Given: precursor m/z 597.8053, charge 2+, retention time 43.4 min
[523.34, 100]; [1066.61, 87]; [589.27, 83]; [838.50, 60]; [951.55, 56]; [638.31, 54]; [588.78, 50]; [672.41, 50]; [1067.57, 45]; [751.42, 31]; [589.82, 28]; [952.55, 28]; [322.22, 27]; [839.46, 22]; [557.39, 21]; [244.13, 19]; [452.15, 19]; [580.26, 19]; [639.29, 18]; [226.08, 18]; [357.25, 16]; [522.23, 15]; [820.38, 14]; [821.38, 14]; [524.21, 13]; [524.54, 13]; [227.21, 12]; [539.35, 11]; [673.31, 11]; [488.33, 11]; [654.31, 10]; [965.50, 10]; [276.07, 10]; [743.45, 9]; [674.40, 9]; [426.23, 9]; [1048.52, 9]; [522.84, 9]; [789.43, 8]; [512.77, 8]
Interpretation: KDLSIDAGGYR (prob. 0.99)
Modifications: none; Calculated monoisotopic mass: 1193.6041 Da; Precursor error: -6.7 ppm; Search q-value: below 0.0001; From protein: Amine oxidase (AB1Y20_022951, A0AB34JET0); Position in protein: 144-154
Matched peaks: 452.15 (y4), 523.34 (y5), 638.31 (y6), 751.42 (y7), 838.50 (y8), 951.55 (y9), 1066.61 (y10), 244.13 (b2), 357.25 (b3), 557.39 (b5), 672.41 (b6), 743.45 (b7), 1048.52 (y10-H2O), 226.08 (b2-H2O), 426.23 (b4-H2O), 539.35 (b5-H2O), 654.31 (b6-H2O), 589.27 (p-H2O(2+)), 524.21 (y5 13C), 639.29 (y6 13C), 673.31 (b6 13C), 952.55 (y9 13C), 1067.57 (y10 13C)

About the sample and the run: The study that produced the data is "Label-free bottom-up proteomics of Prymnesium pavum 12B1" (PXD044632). Source species: Prymnesium parvum. The protease here was trypsin. Instrument: Orbitrap Fusion; fragmentation: CID. Expect fragment mass errors of up to 0.5 m/z.